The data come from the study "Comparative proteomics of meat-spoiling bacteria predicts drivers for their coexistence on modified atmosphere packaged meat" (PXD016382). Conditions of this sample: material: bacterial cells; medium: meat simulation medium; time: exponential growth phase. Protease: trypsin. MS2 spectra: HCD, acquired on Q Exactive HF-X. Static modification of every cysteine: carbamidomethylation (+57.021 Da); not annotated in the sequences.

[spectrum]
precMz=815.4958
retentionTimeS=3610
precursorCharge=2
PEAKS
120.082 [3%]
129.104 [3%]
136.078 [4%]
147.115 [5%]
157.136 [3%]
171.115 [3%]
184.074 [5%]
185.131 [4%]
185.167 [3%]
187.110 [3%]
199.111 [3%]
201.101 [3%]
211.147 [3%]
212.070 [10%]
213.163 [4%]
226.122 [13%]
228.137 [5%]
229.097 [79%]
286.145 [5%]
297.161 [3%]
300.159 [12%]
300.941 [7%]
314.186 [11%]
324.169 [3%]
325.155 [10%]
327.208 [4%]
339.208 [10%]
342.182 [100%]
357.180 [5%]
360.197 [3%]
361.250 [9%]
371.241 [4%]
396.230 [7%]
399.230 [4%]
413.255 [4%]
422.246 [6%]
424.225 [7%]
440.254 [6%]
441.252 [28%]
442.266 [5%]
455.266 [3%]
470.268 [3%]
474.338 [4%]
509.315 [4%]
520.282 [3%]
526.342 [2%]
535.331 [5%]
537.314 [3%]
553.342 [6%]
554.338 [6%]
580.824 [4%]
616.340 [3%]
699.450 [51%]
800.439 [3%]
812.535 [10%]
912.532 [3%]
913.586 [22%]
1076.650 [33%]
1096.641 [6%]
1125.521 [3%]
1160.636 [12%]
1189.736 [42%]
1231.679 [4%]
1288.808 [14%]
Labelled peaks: y1-H2O = 129.104, imm. Y = 136.078, y1 = 147.115, LV-CO internal = 185.167, a2 = 201.101, LP internal = 211.147, b2-NH3 = 212.070, LV internal = 213.163, PQ internal = 226.122, NL internal = 228.137, b2 = 229.097, a3 = 314.186, b3-H2O = 324.169, b3-NH3 = 325.155, NLV internal = 327.208, LPQ internal = 339.208, b3 = 342.182, y3 = 361.250, a4 = 413.255, b4-NH3 = 424.225, TLPQ internal = 440.254, b4 = 441.252, y4 = 474.338, a5 = 526.342, b5-NH3 = 537.314, PQITI internal = 553.342, b5 = 554.338, y6 = 699.450, b7-H2O = 800.439, y7 = 812.535, y8 = 913.586, y9 = 1076.650, y10 = 1189.736, y11 = 1288.808
Peptide call: NNLVLYTLPQITIK (99%)
PTMs: none | Chemical formula: C76H128N18O21 | Error: +16.5 ppm | Explained intensity: 79% | Organism: Brochothrix thermosphacta